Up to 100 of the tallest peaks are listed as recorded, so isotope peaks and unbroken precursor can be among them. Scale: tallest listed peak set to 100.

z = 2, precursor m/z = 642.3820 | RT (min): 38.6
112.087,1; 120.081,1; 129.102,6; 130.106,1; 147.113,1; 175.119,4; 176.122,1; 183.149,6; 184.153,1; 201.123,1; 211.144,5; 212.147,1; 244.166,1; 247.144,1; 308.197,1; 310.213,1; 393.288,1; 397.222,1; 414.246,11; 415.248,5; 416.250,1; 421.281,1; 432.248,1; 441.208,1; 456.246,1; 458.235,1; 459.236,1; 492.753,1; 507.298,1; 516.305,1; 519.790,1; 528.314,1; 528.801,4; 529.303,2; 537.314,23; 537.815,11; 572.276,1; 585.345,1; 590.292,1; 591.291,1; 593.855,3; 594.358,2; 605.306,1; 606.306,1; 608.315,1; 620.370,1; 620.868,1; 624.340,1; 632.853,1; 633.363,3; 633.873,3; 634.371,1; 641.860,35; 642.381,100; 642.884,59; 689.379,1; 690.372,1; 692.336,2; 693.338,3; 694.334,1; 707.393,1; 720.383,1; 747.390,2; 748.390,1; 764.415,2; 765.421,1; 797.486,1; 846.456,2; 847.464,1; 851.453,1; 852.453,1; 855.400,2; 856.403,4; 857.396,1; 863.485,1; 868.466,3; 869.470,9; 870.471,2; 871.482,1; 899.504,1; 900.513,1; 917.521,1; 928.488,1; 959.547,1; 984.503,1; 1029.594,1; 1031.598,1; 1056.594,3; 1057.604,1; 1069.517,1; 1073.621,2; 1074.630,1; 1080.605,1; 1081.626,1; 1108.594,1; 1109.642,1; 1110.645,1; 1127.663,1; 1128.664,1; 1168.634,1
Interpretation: PLPLVGTFQRR (very strong)
Formula: C59H98N18O14 | Calculated monoisotopic mass: 1282.7510 Da | Precursor error: -1.2 ppm | Cleavages seen: 7 of 10 | Precursor neutral mass: 1282.749 Da | Stretches of unproven order: T7-R10
Annotation:
175.119 → y1
707.393 → y5
764.415 → y6
863.485 → y7
432.248 → y7(2+)
1073.621 → y9
537.314 → y9(2+)
593.855 → y10(2+)
211.144 → b2
308.197 → b3
421.281 → b4
1109.642 → b10
689.379 → y5-H2O
690.372 → y5-NH3
747.390 → y6-NH3
846.456 → y7-NH3
959.547 → y8-NH3
1056.594 → y9-NH3
528.314 → y9-H2O(2+)
528.801 → y9-NH3(2+)
585.345 → y10-NH3(2+)
183.149 → a2
393.288 → a4
633.873 → precursor-NH3(2+)
642.381 → precursor(2+)
310.213 → PLV internal
112.087 → imm. R-NH3
120.081 → imm. F
176.122 → y1 M+1
184.153 → a2 M+1
212.147 → b2 M+1
529.303 → y9-NH3(2+) M+1
537.815 → y9(2+) M+1
594.358 → y10(2+) M+1
634.371 → precursor-NH3(2+) M+1
642.884 → precursor(2+) M+1
748.390 → y6-NH3 M+1
765.421 → y6 M+1
847.464 → y7-NH3 M+1
1057.604 → y9-NH3 M+1
1074.630 → y9 M+1
1110.645 → b10 M+1

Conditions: Recorded for this sample: run type: standard. The method of fragmentation was HCD. The sample consists of synthetic peptides.